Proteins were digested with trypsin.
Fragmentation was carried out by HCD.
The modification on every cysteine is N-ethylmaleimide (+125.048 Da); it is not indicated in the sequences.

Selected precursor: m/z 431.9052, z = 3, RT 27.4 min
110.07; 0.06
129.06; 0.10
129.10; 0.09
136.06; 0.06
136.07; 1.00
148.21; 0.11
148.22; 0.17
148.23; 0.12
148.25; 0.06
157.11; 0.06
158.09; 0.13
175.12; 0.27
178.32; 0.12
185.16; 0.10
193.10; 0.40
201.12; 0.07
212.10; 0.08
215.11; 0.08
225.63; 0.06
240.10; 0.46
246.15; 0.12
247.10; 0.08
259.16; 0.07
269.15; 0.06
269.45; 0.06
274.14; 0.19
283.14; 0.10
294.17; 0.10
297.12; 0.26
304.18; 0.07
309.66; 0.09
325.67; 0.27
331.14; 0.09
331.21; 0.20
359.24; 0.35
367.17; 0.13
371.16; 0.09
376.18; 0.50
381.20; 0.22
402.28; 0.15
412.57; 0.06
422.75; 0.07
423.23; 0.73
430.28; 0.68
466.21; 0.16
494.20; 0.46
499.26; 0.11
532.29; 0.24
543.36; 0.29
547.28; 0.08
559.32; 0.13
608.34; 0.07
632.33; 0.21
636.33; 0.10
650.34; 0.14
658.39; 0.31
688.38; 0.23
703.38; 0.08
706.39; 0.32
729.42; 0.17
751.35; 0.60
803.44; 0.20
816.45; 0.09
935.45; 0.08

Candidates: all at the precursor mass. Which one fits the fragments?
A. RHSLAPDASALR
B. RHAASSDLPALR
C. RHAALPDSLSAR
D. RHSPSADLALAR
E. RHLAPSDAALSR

Candidate D: RHSPSADLALAR.

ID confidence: 0.99
Ions assigned: 110.07 = immonium H, 157.11 = y1-18, 158.09 = y1-17, 175.12 = y1, 246.15 = y2, 274.14 = b5-18(2+), 283.14 = b5(2+), 294.17 = b2, 309.66 = b6-18(2+), 359.24 = y3, 367.17 = b7-18(2+), 371.16 = int PSAD, 376.18 = b7(2+), 381.20 = b3, 430.28 = y4, 543.36 = y5, 547.28 = b5-18, 636.33 = b6, 658.39 = y6, 729.42 = y7, 751.35 = b7, 816.45 = y8, 935.45 = b9